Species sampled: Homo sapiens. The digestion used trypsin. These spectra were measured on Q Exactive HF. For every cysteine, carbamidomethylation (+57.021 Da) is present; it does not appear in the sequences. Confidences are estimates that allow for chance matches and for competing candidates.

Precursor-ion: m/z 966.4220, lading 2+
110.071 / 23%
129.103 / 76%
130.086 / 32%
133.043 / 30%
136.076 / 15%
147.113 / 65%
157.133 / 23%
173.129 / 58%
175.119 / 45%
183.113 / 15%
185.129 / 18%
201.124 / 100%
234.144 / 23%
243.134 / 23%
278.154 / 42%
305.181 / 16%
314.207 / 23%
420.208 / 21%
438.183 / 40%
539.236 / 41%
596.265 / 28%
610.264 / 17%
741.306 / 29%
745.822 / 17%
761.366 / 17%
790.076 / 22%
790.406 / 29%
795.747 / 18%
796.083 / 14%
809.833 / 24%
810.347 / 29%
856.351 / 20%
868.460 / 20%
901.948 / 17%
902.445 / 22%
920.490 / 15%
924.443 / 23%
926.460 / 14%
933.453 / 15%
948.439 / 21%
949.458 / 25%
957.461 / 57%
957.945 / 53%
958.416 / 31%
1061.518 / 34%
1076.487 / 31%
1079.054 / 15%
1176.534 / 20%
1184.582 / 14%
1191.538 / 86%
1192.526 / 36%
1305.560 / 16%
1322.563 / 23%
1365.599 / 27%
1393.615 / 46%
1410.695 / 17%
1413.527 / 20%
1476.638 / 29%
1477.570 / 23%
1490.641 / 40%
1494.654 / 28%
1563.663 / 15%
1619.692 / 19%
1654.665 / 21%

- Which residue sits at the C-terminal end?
  Residue: lysine (K).

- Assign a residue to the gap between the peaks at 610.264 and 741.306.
  The difference is 131.042, which corresponds to methionine (M), residue mass 131.040.

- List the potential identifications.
  LAEQAERYDDMATCMK
Confidence: near certain, 99%

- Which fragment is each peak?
  y1-H2O at 129.103; y1-NH3 at 130.086; C(cam) immonium at 133.043; Y immonium at 136.076; y1 at 147.113; a2 at 157.133; b2 at 185.129; y2 at 278.154; y3 at 438.183; y4 at 539.236; b10 2+ at 596.265; y5 at 610.264; y6 at 741.306; y12 2+ at 745.822; y13 2+ at 809.833; y7 at 856.351; b9 at 1076.487; b10 at 1191.538; b11-NH3 at 1305.560; b11 at 1322.563; b12 at 1393.615; b13-H2O at 1476.638; b13 at 1494.654; b14 at 1654.665

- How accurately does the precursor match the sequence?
  With a calculated m/z of 966.4184, the error comes to +3.7 ppm.